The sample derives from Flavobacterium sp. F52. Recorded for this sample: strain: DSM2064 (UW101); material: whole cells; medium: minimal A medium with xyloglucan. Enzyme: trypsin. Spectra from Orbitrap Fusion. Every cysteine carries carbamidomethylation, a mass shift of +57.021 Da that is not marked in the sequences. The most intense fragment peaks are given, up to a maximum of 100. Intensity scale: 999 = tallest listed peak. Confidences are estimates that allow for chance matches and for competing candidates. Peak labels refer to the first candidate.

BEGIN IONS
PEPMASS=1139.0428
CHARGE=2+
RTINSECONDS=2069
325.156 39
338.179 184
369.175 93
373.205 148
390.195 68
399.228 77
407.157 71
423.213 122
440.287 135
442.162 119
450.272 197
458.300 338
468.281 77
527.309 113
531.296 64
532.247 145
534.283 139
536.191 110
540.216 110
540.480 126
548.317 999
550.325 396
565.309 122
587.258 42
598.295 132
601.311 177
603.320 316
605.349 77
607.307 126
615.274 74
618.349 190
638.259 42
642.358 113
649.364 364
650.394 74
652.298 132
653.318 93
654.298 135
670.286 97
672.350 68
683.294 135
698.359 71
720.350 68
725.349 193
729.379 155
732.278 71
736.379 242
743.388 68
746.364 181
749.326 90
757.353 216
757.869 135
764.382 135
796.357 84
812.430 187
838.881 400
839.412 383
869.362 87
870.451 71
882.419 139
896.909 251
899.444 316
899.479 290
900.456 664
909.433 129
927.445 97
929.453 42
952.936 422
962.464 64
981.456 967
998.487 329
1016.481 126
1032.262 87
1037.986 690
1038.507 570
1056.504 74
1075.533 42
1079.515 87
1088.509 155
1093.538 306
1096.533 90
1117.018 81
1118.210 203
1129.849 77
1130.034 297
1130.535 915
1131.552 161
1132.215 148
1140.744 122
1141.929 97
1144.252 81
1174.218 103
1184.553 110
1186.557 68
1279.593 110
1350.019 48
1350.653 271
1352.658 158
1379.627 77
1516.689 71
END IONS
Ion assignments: 338.179 [y2]; 548.317 [y4]; 649.364 [y5]; 812.430 [y6]; 899.479 [y7]; 1093.538 [y9]; 1279.593 [y11]; 1350.653 [y12]; 757.353 [y13^2+]; 838.881 [y14^2+]; 952.936 [y16^2+]; 981.456 [y17^2+]; 1037.986 [y18^2+]; 1088.509 [y19^2+]; 373.205 [b4]; 601.311 [b6]; 764.382 [b7]; 927.445 [b8]; 998.487 [b9]; 1184.553 [b11]; 531.296 [y4-NH3]; 882.419 [y7-NH3]; 1075.533 [y9-H2O]; 1079.515 [y19-H2O^2+]; 468.281 [b5-H2O]; 746.364 [b7-H2O]; 909.433 [b8-H2O]; 899.444 [a8]; 1130.034 [precursor-H2O^2+]; 1130.535 [precursor-NH3^2+]; 442.162 [int. DYY]
Peptide: TTLGLDYYAGEGHSYTPIYR, almost certain
Modifications: none | Elemental formula: C104H149N25O33 | Calculated mass: 2276.0750 Da | Precursor error: -1.7 ppm | Cleavages seen: 14 of 19 | Measured neutral mass: 2276.071 Da | Residues whose order the peaks leave open: L5-D6, G10-E11, G12-H13, P17-I18, Y19-R20